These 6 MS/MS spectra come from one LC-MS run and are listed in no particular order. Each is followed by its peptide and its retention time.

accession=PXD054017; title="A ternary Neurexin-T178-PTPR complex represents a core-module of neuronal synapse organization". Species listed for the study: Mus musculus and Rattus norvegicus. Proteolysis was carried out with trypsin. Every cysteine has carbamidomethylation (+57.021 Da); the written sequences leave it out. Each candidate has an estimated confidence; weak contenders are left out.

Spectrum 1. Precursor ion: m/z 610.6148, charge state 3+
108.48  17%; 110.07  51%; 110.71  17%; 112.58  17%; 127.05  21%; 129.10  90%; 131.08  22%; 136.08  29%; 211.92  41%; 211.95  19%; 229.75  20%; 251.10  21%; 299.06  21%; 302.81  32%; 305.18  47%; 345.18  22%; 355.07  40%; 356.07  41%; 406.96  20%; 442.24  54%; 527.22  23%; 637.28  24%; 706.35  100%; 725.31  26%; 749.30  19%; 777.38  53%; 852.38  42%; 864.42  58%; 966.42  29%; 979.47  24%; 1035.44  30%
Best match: KTDYESAGNSATYHGTK
Confidence: 99%
Assigned peaks:
706.35 → y6
129.10 → y1-H2O
864.42 → y8
442.24 → y4
777.38 → y7
110.07 → immonium H
305.18 → y3
852.38 → b8
1035.44 → b10-H2O
966.42 → b9
136.08 → immonium Y
637.28 → b5
527.22 → b10 2+
345.18 → b3
tR = 21.7 min

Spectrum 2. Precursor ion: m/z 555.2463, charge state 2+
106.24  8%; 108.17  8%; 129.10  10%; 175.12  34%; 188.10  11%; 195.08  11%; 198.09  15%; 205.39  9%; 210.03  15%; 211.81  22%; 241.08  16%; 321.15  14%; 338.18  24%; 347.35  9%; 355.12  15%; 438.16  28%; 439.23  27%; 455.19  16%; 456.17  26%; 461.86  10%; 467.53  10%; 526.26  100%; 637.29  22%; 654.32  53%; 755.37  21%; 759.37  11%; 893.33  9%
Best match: (-17.03)-QENTQSTYR
Confidence: 99%
Assigned peaks:
526.26 → y4
654.32 → y5
175.12 → y1
438.16 → b4-H2O
439.23 → y3
456.17 → b4
338.18 → y2
637.29 → y5-NH3
755.37 → y6
241.08 → b2
355.12 → b3
321.15 → y2-NH3
tR = 21.9 min

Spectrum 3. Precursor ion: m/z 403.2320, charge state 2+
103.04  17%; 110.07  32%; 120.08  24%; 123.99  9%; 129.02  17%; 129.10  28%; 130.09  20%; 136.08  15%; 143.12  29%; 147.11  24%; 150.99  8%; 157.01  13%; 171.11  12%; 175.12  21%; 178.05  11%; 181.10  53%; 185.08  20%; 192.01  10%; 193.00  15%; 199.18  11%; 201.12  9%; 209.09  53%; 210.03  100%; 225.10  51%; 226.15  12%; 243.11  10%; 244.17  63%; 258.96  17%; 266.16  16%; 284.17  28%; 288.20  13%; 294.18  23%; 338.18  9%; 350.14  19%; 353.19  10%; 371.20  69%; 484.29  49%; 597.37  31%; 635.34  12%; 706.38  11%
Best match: (-17.03)-QPLLSHK
Confidence: 99%
Assigned peaks:
371.20 → y3
181.10 → a2
209.09 → b2
484.29 → y4
110.07 → immonium H
597.37 → y5
129.10 → y1-H2O
284.17 → y2
147.11 → y1
294.18 → a3
130.09 → y1-NH3
266.16 → y2-H2O
353.19 → y3-H2O
338.18 → LSH internal
tR = 34.3 min

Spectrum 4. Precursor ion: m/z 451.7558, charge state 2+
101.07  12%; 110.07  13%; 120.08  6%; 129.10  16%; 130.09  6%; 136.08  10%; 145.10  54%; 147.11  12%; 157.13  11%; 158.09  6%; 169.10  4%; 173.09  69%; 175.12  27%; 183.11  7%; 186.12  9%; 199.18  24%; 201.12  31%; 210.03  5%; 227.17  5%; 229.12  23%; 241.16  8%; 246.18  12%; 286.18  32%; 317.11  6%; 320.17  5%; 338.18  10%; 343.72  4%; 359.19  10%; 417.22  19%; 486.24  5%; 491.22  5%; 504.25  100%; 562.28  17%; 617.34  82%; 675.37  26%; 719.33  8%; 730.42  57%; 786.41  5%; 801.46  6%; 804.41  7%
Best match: TALLSGGQR
Confidence: 99%
Assigned peaks:
504.25 → y5
617.34 → y6
173.09 → b2
730.42 → y7
145.10 → a2
286.18 → b3
201.12 → LS internal
175.12 → y1
199.18 → LL-CO internal
417.22 → y4
101.07 → immonium Q
183.11 → LS-H2O internal
158.09 → y1-NH3
801.46 → y8
486.24 → y5-H2O
227.17 → LL internal
tR = 27.6 min

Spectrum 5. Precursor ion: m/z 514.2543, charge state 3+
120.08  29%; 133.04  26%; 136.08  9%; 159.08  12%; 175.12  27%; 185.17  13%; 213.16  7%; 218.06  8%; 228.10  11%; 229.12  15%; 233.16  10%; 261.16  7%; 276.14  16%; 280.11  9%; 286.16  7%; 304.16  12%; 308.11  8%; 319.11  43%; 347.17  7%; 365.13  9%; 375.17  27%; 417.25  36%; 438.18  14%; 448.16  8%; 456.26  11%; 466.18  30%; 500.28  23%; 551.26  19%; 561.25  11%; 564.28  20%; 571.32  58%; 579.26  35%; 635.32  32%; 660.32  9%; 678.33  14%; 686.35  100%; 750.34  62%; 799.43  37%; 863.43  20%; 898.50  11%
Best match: TGCFIVIDAM(+15.99)LER
Confidence: 99%
Assigned peaks:
686.35 → y6-CH4SO
750.34 → y6
571.32 → y5-CH4SO
319.11 → b3
799.43 → y7-CH4SO
417.25 → y3
579.26 → b5
635.32 → y5
466.18 → b4
120.08 → immonium F
175.12 → y1
133.04 → immonium C(cam)
500.28 → y4-CH4SO
863.43 → y7
564.28 → y4
551.26 → a5
229.12 → ID internal
438.18 → a4
678.33 → b6
185.17 → IV-CO internal
159.08 → b2
304.16 → y2
898.50 → y8-CH4SO
561.25 → b5-H2O
233.16 → FI-CO internal
365.13 → GCF internal
660.32 → b6-H2O
280.11 → CF-CO internal
448.16 → b4-H2O
308.11 → CF internal
218.06 → GC internal
213.16 → IV internal
261.16 → FI internal
tR = 61.1 min

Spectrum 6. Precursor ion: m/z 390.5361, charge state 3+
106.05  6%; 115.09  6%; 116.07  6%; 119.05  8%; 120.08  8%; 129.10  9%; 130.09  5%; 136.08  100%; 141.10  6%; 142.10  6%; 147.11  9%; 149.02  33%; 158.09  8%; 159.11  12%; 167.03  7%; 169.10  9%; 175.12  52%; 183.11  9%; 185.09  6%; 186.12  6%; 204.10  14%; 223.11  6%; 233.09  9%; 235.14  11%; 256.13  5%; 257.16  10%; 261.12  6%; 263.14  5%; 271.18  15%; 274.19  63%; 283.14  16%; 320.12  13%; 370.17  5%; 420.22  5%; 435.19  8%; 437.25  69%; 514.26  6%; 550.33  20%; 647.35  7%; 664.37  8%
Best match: YSSPANLYVR
Confidence: 99%
Assigned peaks:
136.08 → immonium Y
437.25 → y3
274.19 → y2
175.12 → y1
550.33 → y4
283.14 → PAN internal
320.12 → b3-H2O
235.14 → YV-CO internal
257.16 → y2-NH3
233.09 → b2-H2O
169.10 → PA internal
664.37 → y5
158.09 → y1-NH3
435.19 → b4
647.35 → y5-NH3
141.10 → PA-CO internal
223.11 → a2
185.09 → SP internal
370.17 → SPAN internal
420.22 → y3-NH3
256.13 → SPA internal
263.14 → YV internal
tR = 34.3 min